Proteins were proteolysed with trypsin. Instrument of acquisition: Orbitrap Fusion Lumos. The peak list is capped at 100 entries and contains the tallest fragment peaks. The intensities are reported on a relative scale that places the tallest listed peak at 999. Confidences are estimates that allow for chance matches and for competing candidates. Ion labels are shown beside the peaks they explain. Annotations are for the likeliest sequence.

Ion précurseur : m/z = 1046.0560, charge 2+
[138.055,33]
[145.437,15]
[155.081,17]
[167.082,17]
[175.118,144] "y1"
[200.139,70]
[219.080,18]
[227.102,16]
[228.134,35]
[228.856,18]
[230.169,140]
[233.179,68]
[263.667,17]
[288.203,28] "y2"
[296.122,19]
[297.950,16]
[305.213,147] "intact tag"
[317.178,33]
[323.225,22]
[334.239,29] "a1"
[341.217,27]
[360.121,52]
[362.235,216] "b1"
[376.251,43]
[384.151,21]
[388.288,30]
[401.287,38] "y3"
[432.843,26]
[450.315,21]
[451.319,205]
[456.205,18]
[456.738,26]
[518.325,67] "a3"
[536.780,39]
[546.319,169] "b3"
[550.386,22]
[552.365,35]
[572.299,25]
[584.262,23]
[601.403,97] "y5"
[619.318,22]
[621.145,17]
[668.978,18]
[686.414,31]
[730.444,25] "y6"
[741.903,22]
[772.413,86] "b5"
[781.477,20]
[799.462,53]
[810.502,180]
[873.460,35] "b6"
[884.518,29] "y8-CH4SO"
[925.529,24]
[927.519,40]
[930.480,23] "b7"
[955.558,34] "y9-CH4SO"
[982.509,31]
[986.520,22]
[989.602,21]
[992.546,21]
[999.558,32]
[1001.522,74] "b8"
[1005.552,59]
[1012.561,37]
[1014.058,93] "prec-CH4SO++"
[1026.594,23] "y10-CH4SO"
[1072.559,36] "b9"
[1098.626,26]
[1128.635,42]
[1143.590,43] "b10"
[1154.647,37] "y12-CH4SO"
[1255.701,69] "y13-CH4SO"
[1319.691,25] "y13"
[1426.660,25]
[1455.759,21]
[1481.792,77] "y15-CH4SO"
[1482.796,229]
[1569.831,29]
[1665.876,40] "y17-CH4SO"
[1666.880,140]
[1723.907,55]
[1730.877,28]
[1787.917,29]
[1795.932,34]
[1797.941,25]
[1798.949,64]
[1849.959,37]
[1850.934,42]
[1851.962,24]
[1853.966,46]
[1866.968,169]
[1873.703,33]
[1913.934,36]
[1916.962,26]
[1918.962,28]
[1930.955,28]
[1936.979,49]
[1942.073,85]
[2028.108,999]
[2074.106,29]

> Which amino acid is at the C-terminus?
Arginine, written R.

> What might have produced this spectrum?
[TMTpro]-GPSPETGAAAM[Oxidation]AESIIIR
Confidence: secure, 99%